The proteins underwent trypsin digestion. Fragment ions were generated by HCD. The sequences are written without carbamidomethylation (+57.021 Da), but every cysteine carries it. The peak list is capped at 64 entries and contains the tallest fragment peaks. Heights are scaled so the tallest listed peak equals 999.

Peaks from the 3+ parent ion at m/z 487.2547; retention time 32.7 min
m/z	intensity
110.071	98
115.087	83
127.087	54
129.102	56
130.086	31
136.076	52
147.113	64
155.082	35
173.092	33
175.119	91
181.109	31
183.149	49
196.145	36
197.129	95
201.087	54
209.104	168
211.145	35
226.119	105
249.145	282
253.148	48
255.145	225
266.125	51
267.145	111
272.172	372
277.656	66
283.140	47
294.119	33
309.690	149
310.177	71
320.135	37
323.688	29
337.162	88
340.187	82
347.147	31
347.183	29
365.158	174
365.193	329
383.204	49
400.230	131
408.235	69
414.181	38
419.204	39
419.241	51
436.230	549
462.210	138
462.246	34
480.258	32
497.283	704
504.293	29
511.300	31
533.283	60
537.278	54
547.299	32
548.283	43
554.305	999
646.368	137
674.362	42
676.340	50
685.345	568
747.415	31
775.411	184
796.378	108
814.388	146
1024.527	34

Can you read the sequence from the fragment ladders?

Precursor neutral mass is 1458.742 Da (m/z 487.2547, charge state 3+).

Beginning at water plus a proton (19.018), read the y ions from the C-terminus:
y1 175.119: +156.101 = R
y2 272.172: +97.053 = P
y3 400.230: +128.058 = Q
y4 497.283: +97.053 = P
y5 554.305: +57.022 = G
y6 685.345: +131.040 = M
y7 814.388: +129.043 = E
y9 1024.527: +210.139 = a gap that fits L/I + P (order open)
Difference between MH+ and the last y ion: 435.22 = an unread stretch

Reading from the N-terminal end, the b series starts at a proton (1.007):
b ion 365.193: +364.186 = an unread stretch
b ion 436.230: +71.037 = A
b ion 533.283: +97.053 = P
b ion 646.368: +113.085 = L/I
b ion 775.411: +129.043 = E

The steps fix <364.186>APLEMGPQPR, where a mass stands for residues that they leave open. L is written for L/I.

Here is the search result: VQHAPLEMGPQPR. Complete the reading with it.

364.186: VQH, 364.186 by calculation
Calculated mass 1458.740 Da; observed 1458.742 Da.

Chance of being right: 0.99
Matched peaks:
- 175.119: y1
- 272.172: y2
- 400.230: y3
- 497.283: y4
- 249.145: y4^2+
- 554.305: y5
- 277.656: y5^2+
- 685.345: y6
- 814.388: y7
- 1024.527: y9
- 548.283: y10^2+
- 365.193: b3
- 436.230: b4
- 533.283: b5
- 267.145: b5^2+
- 646.368: b6
- 323.688: b6^2+
- 775.411: b7
- 255.145: y2-17
- 383.204: y3-17
- 480.258: y4-17
- 537.278: y5-17
- 796.378: y7-18
- 347.183: b3-18
- 419.204: b4-17
- 408.235: a4
- 747.415: a7
- 127.087: GP-28 internal
- 155.082: GP internal
- 181.109: HA-28 internal
- 183.149: PL-28 internal
- 209.104: HA internal
- 211.145: PL internal
- 226.119: PQ internal
- 266.125: QH internal
- 283.140: GPQ internal
- 337.162: QHA internal
- 340.187: PLE internal
- 414.181: MGPQ internal
- 419.241: HAPL internal
- 110.071: Imm-H